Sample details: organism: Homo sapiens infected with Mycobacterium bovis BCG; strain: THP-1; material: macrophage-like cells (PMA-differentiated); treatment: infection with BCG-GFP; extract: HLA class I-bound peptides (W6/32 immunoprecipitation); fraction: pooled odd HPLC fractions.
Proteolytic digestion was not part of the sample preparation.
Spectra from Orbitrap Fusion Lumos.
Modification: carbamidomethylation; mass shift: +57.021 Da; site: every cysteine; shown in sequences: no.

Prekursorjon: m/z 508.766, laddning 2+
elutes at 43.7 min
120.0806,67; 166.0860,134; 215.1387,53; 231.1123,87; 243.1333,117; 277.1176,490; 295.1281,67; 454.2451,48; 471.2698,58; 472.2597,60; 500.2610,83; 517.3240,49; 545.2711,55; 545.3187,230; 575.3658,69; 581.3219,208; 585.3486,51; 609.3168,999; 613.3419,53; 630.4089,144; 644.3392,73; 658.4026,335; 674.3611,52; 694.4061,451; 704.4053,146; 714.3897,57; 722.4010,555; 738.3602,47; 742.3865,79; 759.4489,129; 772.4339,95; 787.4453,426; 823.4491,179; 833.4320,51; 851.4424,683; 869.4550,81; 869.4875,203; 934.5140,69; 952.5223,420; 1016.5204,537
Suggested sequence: M(+15.99)PKVHIEF
Match confidence: 99%
Modifications: oxidation on M1
Elemental formula: C47H73N11O12S
Theoretical neutral mass: 1015.5161 Da
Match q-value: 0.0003
Source protein: Vigilin (HDLBP, Q00341)
Location: 394-401
Order not fixed by the main ion series: none
Peak annotations: 166.09 is y1 | 295.13 is y2 | 545.27 is y4 | 644.34 is y5 | 772.43 is y6 | 869.49 is y7 | 472.26 is b4 | 609.32 is b5 | 722.40 is b6 | 851.44 is b7 | 277.12 is y2-H2O | 454.25 is b4-H2O | 545.32 is b5-CH4SO | 658.40 is b6-CH4SO | 787.45 is b7-CH4SO | 833.43 is b7-H2O | 581.32 is a5 | 694.41 is a6 | 823.45 is a7 | 1016.52 is p | 215.14 is IE-CO internal | 243.13 is IE internal | 575.37 is PKVHI internal | 704.41 is PKVHIE internal | 120.08 is imm F